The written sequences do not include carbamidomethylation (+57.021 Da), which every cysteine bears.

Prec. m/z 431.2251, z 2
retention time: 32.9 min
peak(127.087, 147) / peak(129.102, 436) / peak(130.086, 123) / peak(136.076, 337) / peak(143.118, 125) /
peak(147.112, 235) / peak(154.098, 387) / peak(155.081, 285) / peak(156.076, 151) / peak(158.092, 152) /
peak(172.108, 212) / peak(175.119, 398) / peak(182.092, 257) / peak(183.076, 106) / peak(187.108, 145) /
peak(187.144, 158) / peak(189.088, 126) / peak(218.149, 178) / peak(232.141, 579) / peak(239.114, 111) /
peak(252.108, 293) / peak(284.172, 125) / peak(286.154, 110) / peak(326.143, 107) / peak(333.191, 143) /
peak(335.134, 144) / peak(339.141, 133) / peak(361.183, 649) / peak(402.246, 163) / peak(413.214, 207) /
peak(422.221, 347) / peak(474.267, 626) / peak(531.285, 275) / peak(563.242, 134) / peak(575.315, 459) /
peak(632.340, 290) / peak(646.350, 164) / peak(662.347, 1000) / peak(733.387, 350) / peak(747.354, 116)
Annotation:
mz,ion
662.347,y6
361.183,y3
474.267,y4
232.141,y2
575.315,y5
175.119,y1
733.387,y7
422.221,parent-H2O^2+
182.092,b2-H2O
172.108,a2
158.092,y1-NH3
189.088,ST internal
183.076,b2-NH3
Hits:
1) QASTLEGR [firm]
Modified residues: none | Elemental formula: C34H60N12O14 | Error: +0.5 ppm | Intensity explained: 50% | Source protein: Exosome complex exonuclease RRP44 (DIS3, Q9Y2L1) | Protein positions: 389-396 | Taxon: Homo sapiens | Residues the ladder does not order: none

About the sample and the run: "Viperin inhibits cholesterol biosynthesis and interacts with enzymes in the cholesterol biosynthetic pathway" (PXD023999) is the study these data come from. Organism(s): Homo sapiens. Sample conditions: strain: HEK293T; material: cells; genotype: 3x-FLAG empty vector; treatment: anti-FLAG pull-down; extract: anti-FLAG immunoprecipitation. For digestion, trypsin was used. Spectra were acquired by HCD fragmentation; the instrument was Orbitrap Fusion.